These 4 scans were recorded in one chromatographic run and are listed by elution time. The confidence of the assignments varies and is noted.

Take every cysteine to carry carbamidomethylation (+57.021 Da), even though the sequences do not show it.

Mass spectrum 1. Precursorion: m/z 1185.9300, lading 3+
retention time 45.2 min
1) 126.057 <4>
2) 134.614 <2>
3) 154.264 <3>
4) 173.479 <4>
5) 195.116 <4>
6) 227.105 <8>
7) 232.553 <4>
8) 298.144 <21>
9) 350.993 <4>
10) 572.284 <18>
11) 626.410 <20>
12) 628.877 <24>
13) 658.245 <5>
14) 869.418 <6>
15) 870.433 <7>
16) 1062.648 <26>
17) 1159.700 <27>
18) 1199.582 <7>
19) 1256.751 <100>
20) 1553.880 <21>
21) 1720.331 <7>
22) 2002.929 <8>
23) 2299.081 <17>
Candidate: RNAETPEATTQQ(deam)ETDTDLPEAPPPPLEPAVIAR
Confidence: 50%
Not ruled out: RNAETPEATTQQETDTDLPEAPPPPLEPAVIAR picked at isotope +1 (35%)
Peak assignments, taking the likeliest candidate:
626.410,y6
1062.648,y10
1159.700,y11
1256.751,y12
628.877,y12^2
1553.880,y15
572.284,b5
869.418,b8
1199.582,b11
2002.929,b18
195.116,internal PP
227.105,internal PE
298.144,internal PEA

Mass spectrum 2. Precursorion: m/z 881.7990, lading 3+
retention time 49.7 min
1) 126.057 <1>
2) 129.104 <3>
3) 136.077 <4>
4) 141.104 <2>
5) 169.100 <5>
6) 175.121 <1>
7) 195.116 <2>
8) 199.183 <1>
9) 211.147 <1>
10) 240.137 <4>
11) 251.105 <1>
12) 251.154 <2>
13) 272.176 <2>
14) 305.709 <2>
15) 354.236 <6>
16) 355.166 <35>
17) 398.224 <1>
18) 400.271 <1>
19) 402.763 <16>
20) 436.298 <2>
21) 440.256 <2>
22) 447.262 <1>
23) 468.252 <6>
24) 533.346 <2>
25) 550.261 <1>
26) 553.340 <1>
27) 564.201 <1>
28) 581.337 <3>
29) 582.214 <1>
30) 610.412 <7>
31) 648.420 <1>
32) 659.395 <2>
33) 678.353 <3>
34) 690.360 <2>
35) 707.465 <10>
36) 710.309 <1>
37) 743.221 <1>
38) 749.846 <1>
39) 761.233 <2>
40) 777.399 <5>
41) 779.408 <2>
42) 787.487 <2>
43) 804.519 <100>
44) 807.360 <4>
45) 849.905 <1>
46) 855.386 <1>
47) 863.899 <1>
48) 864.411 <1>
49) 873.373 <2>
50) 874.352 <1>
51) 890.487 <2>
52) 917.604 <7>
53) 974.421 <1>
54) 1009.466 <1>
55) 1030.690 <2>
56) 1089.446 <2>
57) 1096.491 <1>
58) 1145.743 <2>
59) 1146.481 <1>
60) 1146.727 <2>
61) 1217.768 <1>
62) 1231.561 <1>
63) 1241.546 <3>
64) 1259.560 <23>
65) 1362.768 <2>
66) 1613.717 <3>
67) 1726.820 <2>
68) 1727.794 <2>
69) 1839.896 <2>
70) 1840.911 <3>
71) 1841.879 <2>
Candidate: YSDDTKYTDGLPAADLIPPPLKPR
Confidence: 99%
Elemental formula: C120H187N29O38
Calculated mass: 2642.3592 Da
Share of listed intensity explained: 84%
Cleavages seen: 17 of 23
Order not fixed by the main ion series: Y1-S2, D3-T5, P12-A14, P20-L21
Peak assignments:
175.121,y1
272.176,y2
400.271,y3
610.412,y5
305.709,y5^2
707.465,y6
354.236,y6^2
804.519,y7
402.763,y7^2
917.604,y8
1030.690,y9
251.105,b2
582.214,b5
710.309,b6
873.373,b7
974.421,b8
1089.446,b9
1146.481,b10
1259.560,b11
749.846,b14^2
1613.717,b15
807.360,b15^2
863.899,b16^2
1839.896,b17
787.487,y7-NH3
564.201,b5-H2O
1241.546,b11-H2O
855.386,b16-NH3^2
1231.561,a11
141.104,internal PA-CO
169.100,internal PA
195.116,internal PP
211.147,internal LP
240.137,internal PAA
355.166,internal PAAD
436.298,internal PPLK
468.252,internal PAADL
581.337,internal PAADLI
136.077,imm(Y)
1840.911,b17+i

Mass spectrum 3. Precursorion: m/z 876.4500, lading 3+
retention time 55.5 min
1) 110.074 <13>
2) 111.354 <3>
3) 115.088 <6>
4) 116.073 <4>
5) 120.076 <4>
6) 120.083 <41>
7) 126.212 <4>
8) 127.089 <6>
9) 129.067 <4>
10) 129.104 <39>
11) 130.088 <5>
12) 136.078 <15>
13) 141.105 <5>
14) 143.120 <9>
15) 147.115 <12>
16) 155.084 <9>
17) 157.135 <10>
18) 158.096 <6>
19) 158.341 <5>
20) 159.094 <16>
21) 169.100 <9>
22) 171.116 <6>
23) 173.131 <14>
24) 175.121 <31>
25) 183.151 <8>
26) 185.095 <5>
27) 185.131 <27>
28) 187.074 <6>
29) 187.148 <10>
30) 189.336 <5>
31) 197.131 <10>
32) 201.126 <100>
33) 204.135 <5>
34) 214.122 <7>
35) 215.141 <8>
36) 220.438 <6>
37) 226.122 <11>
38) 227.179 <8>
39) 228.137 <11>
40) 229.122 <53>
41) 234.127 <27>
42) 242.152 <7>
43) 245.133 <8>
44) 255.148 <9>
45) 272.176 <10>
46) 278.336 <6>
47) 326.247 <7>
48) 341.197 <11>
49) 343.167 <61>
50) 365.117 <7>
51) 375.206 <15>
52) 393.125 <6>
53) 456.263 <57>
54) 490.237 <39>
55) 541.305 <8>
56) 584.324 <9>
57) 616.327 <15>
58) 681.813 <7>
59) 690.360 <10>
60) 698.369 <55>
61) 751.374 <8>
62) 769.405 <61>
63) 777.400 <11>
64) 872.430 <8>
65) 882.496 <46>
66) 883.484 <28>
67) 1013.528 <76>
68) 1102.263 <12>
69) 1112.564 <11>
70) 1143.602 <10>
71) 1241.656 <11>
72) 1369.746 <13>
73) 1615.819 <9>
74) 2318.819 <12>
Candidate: DLNFLEDNPSLKDIMLANQPSPR
Confidence: 99%
Elemental formula: C114H183N31O38S
Calculated mass: 2626.3061 Da
Share of listed intensity explained: 63%
Cleavages seen: 14 of 22
Order not fixed by the main ion series: D1-L2, L5-L11, P20-S21
Peak assignments:
175.121,y1
272.176,y2
456.263,y4
584.324,y5
698.369,y6
769.405,y7
882.496,y8
1013.528,y9
1241.656,y11
1369.746,y12
229.122,b2
343.167,b3
490.237,b4
751.374,b13^2
158.096,y1-NH3
255.148,y2-NH3
341.197,y3-H2O
201.126,a2
157.135,internal LA-CO
185.095,internal PS
185.131,internal LA
226.122,internal QP
228.137,internal LN
375.206,internal LNF
541.305,internal PSLKD
120.083,imm(F)

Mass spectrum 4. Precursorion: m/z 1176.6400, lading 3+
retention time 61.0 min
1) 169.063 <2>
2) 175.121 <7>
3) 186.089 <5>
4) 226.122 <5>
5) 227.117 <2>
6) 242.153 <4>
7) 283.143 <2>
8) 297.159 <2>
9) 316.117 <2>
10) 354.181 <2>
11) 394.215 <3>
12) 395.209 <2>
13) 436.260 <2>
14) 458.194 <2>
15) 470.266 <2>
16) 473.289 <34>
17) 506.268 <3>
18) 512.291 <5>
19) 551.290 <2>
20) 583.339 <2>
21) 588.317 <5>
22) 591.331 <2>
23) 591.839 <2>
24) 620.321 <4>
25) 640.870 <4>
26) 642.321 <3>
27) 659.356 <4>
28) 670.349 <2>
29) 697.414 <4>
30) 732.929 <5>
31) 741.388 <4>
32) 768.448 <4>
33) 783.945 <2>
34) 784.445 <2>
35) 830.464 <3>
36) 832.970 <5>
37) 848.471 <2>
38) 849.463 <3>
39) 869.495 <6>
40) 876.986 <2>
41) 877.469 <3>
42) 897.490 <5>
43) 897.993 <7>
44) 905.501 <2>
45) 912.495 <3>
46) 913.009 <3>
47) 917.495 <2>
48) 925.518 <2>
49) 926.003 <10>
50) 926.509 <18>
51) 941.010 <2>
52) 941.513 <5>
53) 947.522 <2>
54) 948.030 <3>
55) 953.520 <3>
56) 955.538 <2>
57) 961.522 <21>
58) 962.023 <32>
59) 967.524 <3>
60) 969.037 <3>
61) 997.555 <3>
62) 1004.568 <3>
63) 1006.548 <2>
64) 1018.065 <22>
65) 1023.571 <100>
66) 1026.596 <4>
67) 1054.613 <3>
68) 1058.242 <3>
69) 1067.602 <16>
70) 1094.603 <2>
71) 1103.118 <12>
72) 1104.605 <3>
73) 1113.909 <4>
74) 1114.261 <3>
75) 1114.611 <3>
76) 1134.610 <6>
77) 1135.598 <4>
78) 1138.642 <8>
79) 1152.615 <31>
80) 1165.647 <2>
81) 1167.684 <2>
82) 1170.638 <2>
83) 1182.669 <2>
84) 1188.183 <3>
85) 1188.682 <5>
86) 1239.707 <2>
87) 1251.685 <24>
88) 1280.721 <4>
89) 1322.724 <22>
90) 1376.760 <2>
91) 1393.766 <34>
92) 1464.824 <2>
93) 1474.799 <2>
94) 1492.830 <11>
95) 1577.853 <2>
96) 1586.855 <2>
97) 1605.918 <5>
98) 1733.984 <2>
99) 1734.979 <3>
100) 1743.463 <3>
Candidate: (ac)-GQPAPQPLHTLVLAAEEGALVAAVEPGPLADGAAVR
Confidence: 90%
Elemental formula: C157H255N43O49
Calculated mass: 3526.8784 Da
Share of listed intensity explained: 59%
Cleavages seen: 15 of 35
Order not fixed by the main ion series: G1-H9, T10-E17, G18-A19, P28-L29, G32-V35
Peak assignments:
175.121,y1
473.289,y5
588.317,y6
659.356,y7
869.495,y9
926.509,y10
1023.571,y11
512.291,y11^2
1152.615,y12
1251.685,y13
1322.724,y14
1393.766,y15
1492.830,y16
1605.918,y17
1733.984,y19
1280.721,y27^2
962.023,b19^2
1006.548,y11-NH3
1134.610,y12-H2O
1135.598,y12-NH3
830.464,y18-NH3^2
917.495,b18-H2O^2
1094.603,b22-H2O^2
297.159,a3
1170.638,precursor-H2O^3
226.122,internal QP
242.153,internal GAL
316.117,internal EEG
394.215,internal QPAP
436.260,internal PQPL
551.290,internal PGPLAD
1734.979,y19+i

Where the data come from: The sample is from Homo sapiens. enzyme=trypsin. The peptide ions were fragmented by HCD.